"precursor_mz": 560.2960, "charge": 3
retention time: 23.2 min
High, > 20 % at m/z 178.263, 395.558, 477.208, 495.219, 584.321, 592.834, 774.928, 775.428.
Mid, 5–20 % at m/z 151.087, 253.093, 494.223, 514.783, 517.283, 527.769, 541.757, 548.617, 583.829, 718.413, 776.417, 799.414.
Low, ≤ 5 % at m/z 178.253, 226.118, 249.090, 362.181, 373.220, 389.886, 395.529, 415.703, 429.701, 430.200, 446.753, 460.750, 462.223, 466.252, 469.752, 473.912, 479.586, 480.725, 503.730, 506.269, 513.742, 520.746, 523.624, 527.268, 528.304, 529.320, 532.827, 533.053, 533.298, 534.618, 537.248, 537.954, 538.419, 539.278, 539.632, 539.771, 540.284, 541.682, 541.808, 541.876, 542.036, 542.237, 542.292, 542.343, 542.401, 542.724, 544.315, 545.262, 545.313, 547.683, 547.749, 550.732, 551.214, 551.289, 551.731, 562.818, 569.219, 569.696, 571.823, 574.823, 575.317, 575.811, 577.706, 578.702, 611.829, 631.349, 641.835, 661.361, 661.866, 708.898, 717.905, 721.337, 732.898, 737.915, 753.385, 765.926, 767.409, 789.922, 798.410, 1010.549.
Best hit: EIHDPRSGRSGVVNR
Confidence: strong
PTMs: none
Theoretical neutral mass: 1677.8659 Da
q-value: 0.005
Taxon: Homo sapiens
Labelled peaks: 544.315: y_5, 631.349: y_6, 466.252: y_9^2+, 592.834: y_11^2+, 479.586: y_13^3+, 775.428: y_14^2+, 517.283: y_14^3+, 495.219: b_4, 583.829: y_11-18^2+, 584.321: y_11-17^2+, 641.835: y_12-17^2+, 362.181: b_3-18, 477.208: b_4-18, 253.093: internal HD

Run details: Sample source (organism): Homo sapiens. Sample conditions: material: brain tumor tissue; clinical group: medulloblastoma; extract: HLA class I immunoprecipitation (W6/32). Digestion: none; peptides measured without protease treatment. The fragmentation method was CID, and the measurements were made on Orbitrap Fusion Lumos.